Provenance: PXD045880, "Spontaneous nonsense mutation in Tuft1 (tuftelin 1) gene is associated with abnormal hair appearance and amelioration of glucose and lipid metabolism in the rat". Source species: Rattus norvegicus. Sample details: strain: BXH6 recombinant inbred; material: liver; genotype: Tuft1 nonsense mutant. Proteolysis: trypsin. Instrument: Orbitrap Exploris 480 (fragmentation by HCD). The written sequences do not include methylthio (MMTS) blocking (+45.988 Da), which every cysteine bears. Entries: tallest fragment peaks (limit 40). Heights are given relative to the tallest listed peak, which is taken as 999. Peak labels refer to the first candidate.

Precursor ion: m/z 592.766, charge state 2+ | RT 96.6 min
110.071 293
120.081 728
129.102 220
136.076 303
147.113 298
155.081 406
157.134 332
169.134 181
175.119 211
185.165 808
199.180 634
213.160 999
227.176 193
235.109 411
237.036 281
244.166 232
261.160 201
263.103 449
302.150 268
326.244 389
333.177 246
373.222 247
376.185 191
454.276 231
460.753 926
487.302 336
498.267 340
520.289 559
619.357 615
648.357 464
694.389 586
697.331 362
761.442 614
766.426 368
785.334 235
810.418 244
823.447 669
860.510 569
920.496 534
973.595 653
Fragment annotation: 175.12 (y(1)) | 373.22 (y(3)) | 520.29 (y(4)) | 619.36 (y(5)) | 766.43 (y(6)) | 823.45 (y(7)) | 920.50 (y(8)) | 460.75 (y(8)^2) | 237.04 (a(2)) | 302.15 (internal-PGF) | 120.08 (F immonium)
Leading candidate: DCPGFVFTPR, probability 99%
Modified residues: only the fixed ones; Chemical formula: C53H77N13O14S2; Calculated mass: 1183.5154 Da; Intensity explained: 32%; Bond coverage: 7 of 9; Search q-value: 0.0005; Neutral mass: 1183.517 Da; Order not fixed by the main ion series: D1-C2, T8-P9